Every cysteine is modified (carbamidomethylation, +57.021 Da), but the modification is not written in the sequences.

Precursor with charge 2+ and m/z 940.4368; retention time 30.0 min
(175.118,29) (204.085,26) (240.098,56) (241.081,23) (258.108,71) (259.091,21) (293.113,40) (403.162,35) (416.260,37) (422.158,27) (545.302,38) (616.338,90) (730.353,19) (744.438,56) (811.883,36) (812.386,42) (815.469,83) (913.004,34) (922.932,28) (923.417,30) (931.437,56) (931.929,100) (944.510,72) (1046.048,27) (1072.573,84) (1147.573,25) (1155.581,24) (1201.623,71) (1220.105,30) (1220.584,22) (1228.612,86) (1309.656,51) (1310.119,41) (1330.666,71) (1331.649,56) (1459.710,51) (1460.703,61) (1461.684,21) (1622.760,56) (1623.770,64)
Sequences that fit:
1. EQYEEEQEAKAELQR (prob. 0.99)
Formula: C78H122N22O32
Error: -0.3 ppm
Cleavages seen: 12 of 14
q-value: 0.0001
Neutral mass: 1878.859 Da
Order not fixed by the main ion series: E1-Q2, L13-Q14
Peak identities: 175.118 -> y1, 240.098 -> b2-18, 241.081 -> b2-17, 258.108 -> b2, 259.091 -> internal EE, 293.113 -> internal YE, 403.162 -> b3-18, 416.260 -> y3, 422.158 -> internal YEE, 545.302 -> y4, 616.338 -> y5, 730.353 -> y12(2+), 744.438 -> y6, 811.883 -> y13(2+), 812.386 -> y13(2+) 13C, 815.469 -> y7, 931.437 -> parent-18(2+), 931.929 -> parent-17(2+), 944.510 -> y8, 1072.573 -> y9, 1201.623 -> y10, 1330.666 -> y11, 1459.710 -> y12, 1460.703 -> y12 13C, 1622.760 -> y13, 1623.770 -> y13 13C

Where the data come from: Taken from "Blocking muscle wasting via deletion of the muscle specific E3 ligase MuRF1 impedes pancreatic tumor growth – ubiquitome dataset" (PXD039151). Sample from Mus musculus. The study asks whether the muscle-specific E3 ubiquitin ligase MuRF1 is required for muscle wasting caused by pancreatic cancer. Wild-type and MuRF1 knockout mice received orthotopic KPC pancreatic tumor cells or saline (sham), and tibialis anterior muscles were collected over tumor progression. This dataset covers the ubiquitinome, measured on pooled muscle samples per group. Recorded for this sample: material: tibialis anterior muscle (pooled); extract: diGly (K-ε-GG) ubiquitin remnant peptide enrichment. Enzyme: trypsin. Fragmentation: HCD; instrument: Orbitrap Fusion Lumos.